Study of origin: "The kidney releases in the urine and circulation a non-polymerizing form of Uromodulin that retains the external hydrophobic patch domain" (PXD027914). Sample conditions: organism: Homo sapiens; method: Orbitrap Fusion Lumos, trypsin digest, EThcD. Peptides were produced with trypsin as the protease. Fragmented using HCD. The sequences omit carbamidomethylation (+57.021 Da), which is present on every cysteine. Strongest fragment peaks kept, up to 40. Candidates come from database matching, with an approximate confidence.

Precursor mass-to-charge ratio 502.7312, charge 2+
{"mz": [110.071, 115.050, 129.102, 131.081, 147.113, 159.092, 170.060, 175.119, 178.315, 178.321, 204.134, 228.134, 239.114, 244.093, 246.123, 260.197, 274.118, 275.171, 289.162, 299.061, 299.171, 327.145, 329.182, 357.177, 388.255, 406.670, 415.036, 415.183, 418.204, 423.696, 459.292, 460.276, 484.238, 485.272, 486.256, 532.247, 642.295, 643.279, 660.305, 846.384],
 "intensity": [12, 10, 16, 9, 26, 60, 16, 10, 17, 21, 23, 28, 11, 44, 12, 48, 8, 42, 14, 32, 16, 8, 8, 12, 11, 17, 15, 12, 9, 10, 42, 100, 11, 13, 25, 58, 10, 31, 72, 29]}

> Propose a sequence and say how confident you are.
- ASWQNENR | 0.99

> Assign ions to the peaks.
[(131.081, "a2+"), (159.092, "imm. W"), (175.119, "y1+"), (289.162, "y2+"), (327.145, "b3-H2O+"), (415.183, "y6-NH3++"), (418.204, "y3+"), (423.696, "y6++"), (532.247, "y4+"), (642.295, "y5-H2O+"), (643.279, "y5-NH3+"), (660.305, "y5+"), (846.384, "y6+")]